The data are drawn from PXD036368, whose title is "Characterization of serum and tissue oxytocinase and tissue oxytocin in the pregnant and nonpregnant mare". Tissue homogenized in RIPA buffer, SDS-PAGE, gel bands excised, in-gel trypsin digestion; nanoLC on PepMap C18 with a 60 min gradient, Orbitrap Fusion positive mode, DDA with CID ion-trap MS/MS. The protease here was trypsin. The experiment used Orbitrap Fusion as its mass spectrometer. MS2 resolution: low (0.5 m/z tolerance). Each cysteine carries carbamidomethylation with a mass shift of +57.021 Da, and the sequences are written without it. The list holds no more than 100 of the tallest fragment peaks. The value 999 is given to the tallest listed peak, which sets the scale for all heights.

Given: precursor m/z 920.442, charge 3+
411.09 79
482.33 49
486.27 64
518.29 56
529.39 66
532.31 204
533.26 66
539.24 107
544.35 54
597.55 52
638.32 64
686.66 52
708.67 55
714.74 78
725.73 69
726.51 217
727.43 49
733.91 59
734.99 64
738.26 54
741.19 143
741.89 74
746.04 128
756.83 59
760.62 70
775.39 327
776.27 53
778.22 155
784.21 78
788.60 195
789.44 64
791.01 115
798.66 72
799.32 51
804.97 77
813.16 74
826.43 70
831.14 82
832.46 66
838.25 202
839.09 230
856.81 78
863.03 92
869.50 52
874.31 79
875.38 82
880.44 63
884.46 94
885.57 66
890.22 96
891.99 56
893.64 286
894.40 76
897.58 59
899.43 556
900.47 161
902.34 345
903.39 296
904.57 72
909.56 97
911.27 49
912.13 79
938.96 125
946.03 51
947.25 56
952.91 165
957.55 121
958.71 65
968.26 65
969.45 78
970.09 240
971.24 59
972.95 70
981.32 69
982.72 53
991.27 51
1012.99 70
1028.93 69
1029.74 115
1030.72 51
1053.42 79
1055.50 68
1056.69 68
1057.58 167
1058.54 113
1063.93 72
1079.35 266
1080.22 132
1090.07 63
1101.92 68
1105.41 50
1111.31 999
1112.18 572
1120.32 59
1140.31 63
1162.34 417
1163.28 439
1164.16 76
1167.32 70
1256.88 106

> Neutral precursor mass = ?
Taking the proton mass 1.00728 off the m/z and then multiplying by 3 gives 2758.304 Da.

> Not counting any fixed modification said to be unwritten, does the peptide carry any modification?
Yes, modified as follows: oxidation on M7 and oxidation on M12.

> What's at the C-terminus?
R, arginine.

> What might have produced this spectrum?
CSYQPTM(ox)EGIHM(ox)VHVTFAGVPIPR
Estimated probability: 0.99

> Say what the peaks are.
482.33 (y4) | 957.55 (y9) | 1056.69 (y10) | 938.96 (y17++) | 1111.31 (y20++) | 741.19 (y20+++) | 1256.88 (y22++) | 838.25 (y22+++) | 411.09 (b3) | 539.24 (b4) | 884.46 (b7) | 902.34 (b15++) | 952.91 (b16++) | 885.57 (b7 13C) | 958.71 (y9 13C)

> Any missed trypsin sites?
No, none.

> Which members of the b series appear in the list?
b3, b4, b7, b15 and b16.